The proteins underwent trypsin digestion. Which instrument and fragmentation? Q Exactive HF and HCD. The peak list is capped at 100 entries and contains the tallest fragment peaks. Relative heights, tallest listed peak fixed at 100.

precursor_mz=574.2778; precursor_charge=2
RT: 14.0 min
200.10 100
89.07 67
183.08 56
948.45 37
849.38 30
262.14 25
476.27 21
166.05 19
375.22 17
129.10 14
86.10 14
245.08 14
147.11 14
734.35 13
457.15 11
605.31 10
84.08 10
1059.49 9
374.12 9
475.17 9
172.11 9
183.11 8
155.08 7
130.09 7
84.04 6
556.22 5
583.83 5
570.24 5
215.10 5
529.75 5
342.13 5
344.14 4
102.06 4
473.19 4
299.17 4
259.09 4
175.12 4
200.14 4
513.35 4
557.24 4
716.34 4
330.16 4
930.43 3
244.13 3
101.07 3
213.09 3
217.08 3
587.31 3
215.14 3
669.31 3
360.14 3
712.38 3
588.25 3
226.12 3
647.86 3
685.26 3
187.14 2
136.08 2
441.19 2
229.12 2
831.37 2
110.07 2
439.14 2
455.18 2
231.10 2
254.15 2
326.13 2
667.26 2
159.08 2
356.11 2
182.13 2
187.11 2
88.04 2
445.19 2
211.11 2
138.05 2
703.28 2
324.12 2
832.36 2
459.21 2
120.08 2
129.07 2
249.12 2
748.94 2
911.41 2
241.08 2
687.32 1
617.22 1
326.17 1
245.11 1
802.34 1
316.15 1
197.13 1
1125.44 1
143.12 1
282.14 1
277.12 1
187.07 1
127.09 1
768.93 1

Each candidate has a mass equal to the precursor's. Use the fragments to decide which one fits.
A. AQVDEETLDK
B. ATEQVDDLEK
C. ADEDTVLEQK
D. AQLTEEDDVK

Best fit: A

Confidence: high, 99%
Peak identities:
147.11: y1
262.14: y2
375.22: y3
476.27: y4
605.31: y5
734.35: y6
849.38: y7
948.45: y8
200.10: b2
299.17: b3
129.10: y1-H2O
130.09: y1-NH3
244.13: y2-H2O
587.31: y5-H2O
716.34: y6-H2O
831.37: y7-H2O
832.36: y7-NH3
930.43: y8-H2O
1059.49: y9-NH3
529.75: y9-H2O 2+
183.08: b2-NH3
282.14: b3-NH3
172.11: a2
187.11: int(VD-CO)
187.14: int(TL-CO)
197.13: int(TL-H2O)
213.09: int(ET-H2O)
215.10: int(VD)
215.14: int(TL)
217.08: int(DE-CO)
229.12: int(LD)
231.10: int(ET)
241.08: int(EE-H2O)
245.08: int(DE)
259.09: int(EE)
326.13: int(VDE-H2O)
330.16: int(TLD)
342.13: int(EET-H2O)
344.14: int(VDE)
356.11: int(DEE-H2O)
360.14: int(EET)
374.12: int(DEE)
459.21: int(ETLD)
473.19: int(VDEE)
475.17: int(DEET)
84.04: imm. E-H2O
84.08: imm. K-NH3
86.10: imm. L/I
88.04: imm. D
101.07: imm. Q
102.06: imm. E